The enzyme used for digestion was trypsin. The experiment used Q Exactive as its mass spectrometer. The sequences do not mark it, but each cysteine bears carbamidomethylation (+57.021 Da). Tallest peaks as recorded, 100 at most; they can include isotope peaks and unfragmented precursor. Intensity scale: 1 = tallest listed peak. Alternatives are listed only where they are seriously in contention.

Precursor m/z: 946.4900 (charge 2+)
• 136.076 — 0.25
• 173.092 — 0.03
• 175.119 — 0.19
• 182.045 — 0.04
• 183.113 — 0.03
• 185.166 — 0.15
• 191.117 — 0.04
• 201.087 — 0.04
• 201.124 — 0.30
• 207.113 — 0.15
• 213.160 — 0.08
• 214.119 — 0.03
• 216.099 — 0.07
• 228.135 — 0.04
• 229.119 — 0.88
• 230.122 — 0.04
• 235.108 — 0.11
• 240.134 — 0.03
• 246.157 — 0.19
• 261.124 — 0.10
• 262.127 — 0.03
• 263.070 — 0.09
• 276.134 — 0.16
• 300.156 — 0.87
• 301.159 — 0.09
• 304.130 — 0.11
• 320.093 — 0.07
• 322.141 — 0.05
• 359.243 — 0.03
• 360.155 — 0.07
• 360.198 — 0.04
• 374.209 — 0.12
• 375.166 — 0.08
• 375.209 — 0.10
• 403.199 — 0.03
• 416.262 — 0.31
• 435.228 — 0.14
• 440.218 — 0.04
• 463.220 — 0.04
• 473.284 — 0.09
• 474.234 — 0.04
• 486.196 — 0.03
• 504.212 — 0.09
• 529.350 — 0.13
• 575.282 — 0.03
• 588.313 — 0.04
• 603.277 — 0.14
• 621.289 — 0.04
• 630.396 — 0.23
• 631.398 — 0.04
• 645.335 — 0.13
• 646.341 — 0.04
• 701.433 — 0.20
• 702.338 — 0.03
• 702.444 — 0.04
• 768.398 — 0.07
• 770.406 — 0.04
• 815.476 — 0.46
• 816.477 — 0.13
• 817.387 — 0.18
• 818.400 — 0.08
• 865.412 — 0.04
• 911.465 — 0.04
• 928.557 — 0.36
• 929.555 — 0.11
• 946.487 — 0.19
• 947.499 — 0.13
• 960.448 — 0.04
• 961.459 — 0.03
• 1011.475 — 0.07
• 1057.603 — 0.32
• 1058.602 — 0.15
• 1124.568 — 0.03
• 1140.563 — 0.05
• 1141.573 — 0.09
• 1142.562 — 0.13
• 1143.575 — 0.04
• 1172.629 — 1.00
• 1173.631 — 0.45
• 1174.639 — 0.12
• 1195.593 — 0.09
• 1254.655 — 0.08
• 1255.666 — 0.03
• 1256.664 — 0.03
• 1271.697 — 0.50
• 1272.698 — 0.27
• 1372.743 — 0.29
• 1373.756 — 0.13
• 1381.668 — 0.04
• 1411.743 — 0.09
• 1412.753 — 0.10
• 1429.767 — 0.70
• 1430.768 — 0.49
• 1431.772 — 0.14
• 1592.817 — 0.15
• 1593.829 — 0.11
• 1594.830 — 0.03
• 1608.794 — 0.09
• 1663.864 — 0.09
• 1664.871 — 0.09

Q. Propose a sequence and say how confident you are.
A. VEAYGTVDELNATLGLAR 0.99

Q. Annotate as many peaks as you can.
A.
  175.119 y1
  246.157 y2
  359.243 y3
  416.262 y4
  529.350 y5
  630.396 y6
  701.433 y7
  815.476 y8
  928.557 y9
  1057.603 y10
  1172.629 y11
  1271.697 y12
  1372.743 y13
  1429.767 y14
  1663.864 y16
  229.119 b2
  300.156 b3
  463.220 b4
  621.289 b6
  1412.753 y14-NH3
  603.277 b6-H2O
  201.124 a2
  435.228 a4
  946.487 precursor 2+
  173.092 int AT
  201.087 int EA
  207.113 int AY-CO
  228.135 int LN
  235.108 int AY
  304.130 int YGT-H2O
  322.141 int YGT
  136.076 Y immonium
  230.122 b2 M+1
  301.159 b3 M+1
  631.398 y6 M+1
  816.477 y8 M+1
  929.555 y9 M+1
  1058.602 y10 M+1
  1173.631 y11 M+1
  1174.639 y11 M+2
  1272.698 y12 M+1
  1373.756 y13 M+1
  1430.768 y14 M+1
  1431.772 y14 M+2
  1664.871 y16 M+1

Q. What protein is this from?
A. Corrinoid adenosyltransferase (Pden_2549, A1B542), residues 32 to 49.

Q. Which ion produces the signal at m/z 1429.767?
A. What appears at m/z 1429.767 is y14, namely the last 14 residues (GTVDELNATLGLAR), charge 1+.

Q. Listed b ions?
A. b2, b3, b4 and b6.